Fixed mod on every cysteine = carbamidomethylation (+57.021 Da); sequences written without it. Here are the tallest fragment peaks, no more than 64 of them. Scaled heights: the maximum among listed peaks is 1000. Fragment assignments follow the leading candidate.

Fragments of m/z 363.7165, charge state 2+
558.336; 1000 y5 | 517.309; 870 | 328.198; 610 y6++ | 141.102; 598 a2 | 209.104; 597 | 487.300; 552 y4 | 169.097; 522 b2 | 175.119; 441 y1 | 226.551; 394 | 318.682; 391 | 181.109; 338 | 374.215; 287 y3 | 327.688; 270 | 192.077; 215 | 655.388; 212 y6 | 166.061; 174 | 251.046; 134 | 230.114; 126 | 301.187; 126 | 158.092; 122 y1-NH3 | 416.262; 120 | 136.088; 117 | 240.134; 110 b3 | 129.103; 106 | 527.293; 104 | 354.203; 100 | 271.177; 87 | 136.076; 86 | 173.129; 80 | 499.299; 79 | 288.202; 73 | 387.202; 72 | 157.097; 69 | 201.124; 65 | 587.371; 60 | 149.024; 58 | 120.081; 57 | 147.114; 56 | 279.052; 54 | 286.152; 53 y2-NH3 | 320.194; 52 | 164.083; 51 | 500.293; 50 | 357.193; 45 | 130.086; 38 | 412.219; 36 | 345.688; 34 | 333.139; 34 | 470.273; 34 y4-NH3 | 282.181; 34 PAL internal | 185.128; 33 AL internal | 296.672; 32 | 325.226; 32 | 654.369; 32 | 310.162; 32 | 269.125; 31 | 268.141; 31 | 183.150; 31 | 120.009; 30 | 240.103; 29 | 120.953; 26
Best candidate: APALAQR
P(correct): 95%
PTMs: none
Formula: C31H55N11O9
Theoretical neutral mass: 725.4184 Da
Precursor error: +0.0 ppm
Share of listed intensity explained: 45%
Bond coverage: 5 of 6
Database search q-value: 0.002
Measured neutral mass: 725.418 Da

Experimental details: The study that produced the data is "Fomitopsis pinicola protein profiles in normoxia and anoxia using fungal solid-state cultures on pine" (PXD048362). This sample is of Fomitopsis pinicola origin. Digestion of the proteins employed trypsin. For these measurements the instrument was Orbitrap Exploris 480.